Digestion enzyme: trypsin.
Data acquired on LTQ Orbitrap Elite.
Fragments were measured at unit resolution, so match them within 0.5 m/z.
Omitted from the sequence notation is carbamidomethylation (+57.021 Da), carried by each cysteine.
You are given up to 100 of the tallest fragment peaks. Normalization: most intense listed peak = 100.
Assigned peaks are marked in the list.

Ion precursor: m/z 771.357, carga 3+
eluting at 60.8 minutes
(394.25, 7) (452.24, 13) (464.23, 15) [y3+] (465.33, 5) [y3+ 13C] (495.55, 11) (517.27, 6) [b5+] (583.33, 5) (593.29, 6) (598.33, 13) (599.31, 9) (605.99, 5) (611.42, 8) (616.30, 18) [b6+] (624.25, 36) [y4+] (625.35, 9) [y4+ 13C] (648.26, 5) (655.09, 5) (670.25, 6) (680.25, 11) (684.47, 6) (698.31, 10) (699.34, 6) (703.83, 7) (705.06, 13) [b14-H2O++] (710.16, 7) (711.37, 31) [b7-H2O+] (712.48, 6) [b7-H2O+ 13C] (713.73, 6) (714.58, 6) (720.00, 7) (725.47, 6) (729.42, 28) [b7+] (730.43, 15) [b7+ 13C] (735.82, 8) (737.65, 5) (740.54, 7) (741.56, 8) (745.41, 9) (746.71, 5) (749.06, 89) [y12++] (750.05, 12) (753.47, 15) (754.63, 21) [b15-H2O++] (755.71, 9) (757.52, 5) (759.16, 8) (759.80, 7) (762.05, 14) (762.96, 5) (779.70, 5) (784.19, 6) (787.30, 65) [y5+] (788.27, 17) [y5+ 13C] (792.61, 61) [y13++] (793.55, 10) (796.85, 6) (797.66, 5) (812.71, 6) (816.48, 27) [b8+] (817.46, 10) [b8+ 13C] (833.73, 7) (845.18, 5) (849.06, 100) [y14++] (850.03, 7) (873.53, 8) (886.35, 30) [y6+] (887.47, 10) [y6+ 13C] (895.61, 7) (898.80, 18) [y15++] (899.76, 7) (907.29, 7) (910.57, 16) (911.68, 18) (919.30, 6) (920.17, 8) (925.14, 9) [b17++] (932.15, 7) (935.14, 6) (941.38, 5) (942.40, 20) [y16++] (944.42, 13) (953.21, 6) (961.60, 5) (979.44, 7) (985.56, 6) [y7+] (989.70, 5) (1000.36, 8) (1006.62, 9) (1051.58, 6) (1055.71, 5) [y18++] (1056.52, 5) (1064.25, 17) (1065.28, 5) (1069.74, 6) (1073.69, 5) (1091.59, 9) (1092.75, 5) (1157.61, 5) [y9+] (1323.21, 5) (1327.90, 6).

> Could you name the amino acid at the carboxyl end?
That is arginine (R).

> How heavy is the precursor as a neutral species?
2311.049 Da = 3 × (m/z − 1.00728).

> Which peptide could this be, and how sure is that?
- DSVQSVLSPELGDVVYCCER (confidence 0.99)

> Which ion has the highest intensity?
The peak at m/z 849.06 comes from y14++, that is, the last 14 residues (LSPELGDVVYCCER), charge 2+.

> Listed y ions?
y3, y4, y5, y6, y7, y9, y12, y13, y14, y15, y16 and y18.